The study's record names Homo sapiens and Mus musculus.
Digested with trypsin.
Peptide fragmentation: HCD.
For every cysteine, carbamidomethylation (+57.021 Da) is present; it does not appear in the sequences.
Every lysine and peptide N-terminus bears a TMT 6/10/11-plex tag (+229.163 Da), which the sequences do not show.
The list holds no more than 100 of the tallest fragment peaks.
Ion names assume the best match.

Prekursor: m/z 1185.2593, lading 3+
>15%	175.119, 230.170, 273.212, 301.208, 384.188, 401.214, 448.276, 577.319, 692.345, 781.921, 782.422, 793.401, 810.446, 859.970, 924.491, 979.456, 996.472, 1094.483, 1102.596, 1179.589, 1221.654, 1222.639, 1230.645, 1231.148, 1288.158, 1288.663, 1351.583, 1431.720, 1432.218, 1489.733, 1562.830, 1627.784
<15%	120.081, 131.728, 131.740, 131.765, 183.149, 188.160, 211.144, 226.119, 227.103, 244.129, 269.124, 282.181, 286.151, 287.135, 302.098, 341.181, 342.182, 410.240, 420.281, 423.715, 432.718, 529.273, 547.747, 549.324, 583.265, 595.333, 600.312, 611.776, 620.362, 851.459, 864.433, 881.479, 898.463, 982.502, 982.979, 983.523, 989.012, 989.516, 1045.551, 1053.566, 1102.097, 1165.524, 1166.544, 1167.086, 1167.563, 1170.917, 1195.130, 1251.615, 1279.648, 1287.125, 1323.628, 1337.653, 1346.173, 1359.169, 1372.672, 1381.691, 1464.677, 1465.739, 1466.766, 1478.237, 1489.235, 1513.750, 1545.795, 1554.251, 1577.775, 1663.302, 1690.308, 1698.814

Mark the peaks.
175.119 is y1, 401.214 is y3, 529.273 is y4, 600.312 is y5, 810.446 is y7, 881.479 is y8, 1053.566 is y10, 1221.654 is y12, 1562.830 is y15, 781.921 is y15^2+, 859.970 is y16^2+, 924.491 is y17^2+, 989.012 is y18^2+, 1045.551 is y19^2+, 1102.097 is y20^2+, 1195.130 is y22^2+, 1230.645 is y23^2+, 1288.158 is y24^2+, 1431.720 is y27^2+, 1489.235 is y28^2+, 301.208 is b1, 448.276 is b2, 577.319 is b3, 692.345 is b4, 793.401 is b5, 864.433 is b6, 979.456 is b7, 1094.483 is b8, 1165.524 is b9, 1351.583 is b11, 1464.677 is b12, 996.472 is b16^2+, 1372.672 is b24^2+, 286.151 is y2-H2O, 287.135 is y2-NH3, 384.188 is y3-NH3, 1545.795 is y15-NH3, 851.459 is y16-NH3^2+, 1279.648 is y24-NH3^2+, 273.212 is a1, 420.281 is a2, 549.324 is a3, 1179.589 is prec-NH3^3+, 183.149 is internal-PL-CO, 211.144 is internal-PL, 226.119 is internal-QP, 227.103 is internal-PE, 244.129 is internal-AAT, 282.181 is internal-APL, 302.098 is internal-ADD, 341.181 is internal-PAAT, 342.182 is internal-PPF, 410.240 is internal-PLAQ, 120.081 is imm. F, 230.170 is whole tag, 782.422 is y15^2+ isotope, 989.516 is y18^2+ isotope, 1102.596 is y20^2+ isotope, 1231.148 is y23^2+ isotope, 1288.663 is y24^2+ isotope, 1432.218 is y27^2+ isotope, 1489.733 is y28^2+ isotope

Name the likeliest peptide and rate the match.
AFEDTADDAGELIEERPPFPAATAPLAQPER (99%)

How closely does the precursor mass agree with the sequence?
The error is -0.4 ppm, given a calculated m/z of 1185.2598.

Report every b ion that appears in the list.
b1, b2, b3, b4, b5, b6, b7, b8, b9, b11, b12, b16 and b24.

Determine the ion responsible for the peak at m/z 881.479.
The peak at m/z 881.479 is assigned to y8, which represents the last 8 residues (APLAQPER), charge 1+.

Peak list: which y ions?
y1, y3, y4, y5, y7, y8, y10, y12, y15, y16, y17, y18, y19, y20, y22, y23, y24, y27 and y28.